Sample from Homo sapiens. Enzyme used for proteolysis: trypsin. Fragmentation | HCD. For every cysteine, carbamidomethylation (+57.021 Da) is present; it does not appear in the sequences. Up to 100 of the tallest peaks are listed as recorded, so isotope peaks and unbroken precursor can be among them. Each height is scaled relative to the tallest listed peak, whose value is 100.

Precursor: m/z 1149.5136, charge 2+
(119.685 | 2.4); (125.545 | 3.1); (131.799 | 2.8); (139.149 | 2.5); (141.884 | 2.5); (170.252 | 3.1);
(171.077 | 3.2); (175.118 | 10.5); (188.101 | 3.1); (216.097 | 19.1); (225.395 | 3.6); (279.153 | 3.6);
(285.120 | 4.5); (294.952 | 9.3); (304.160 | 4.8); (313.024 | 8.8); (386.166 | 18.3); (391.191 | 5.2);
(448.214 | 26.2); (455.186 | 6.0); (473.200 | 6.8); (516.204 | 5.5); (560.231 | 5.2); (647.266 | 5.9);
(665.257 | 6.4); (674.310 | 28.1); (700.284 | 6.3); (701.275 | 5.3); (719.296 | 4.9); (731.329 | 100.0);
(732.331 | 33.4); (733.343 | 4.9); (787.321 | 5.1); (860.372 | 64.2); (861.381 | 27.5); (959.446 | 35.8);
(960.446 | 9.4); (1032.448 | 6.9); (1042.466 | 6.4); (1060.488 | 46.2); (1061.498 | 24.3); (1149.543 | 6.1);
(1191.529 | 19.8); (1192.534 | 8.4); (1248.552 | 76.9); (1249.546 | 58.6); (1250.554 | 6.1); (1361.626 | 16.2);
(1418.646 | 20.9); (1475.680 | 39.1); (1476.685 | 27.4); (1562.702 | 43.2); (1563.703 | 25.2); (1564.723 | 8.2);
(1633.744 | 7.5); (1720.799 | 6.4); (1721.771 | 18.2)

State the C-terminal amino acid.
Arginine, i.e. R.

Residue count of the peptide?
The peptide has 24 residues.

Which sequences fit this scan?
NTSTSSSASGGLGMTVEGPEGSER, 0.99

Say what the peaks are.
ion	m/z
y7	731.329
y12	1248.552
y8	860.372
y12 iso1	1249.546
y10	1060.488
y16	1562.702
y15	1475.680
y9	959.446
y7 iso1	732.331
y6	674.310
y8 iso1	861.381
y15 iso1	1476.685
y4	448.214
y16 iso1	1563.703
y10 iso1	1061.498
y14	1418.646
y11	1191.529
b2	216.097
b4-H2O	386.166
b19	1721.771
y13	1361.626
y1	175.118
y9 iso1	960.446
y11 iso1	1192.534
y17	1633.744
b12-H2O	1032.448
b5-H2O	473.200
y10-H2O	1042.466
y18	1720.799
y12 iso2	1250.554
b7-H2O	647.266
b6-H2O	560.231
y3	391.191
y2	304.160
b3-H2O	285.120
a2	188.101

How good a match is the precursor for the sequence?
Calculation gives m/z 1149.5112, hence an error of +2.1 ppm.

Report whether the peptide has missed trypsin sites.
Count: 0.

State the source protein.
Early estrogen-induced gene 1 protein (EEIG1, Q5T9C2), residues 260 to 283.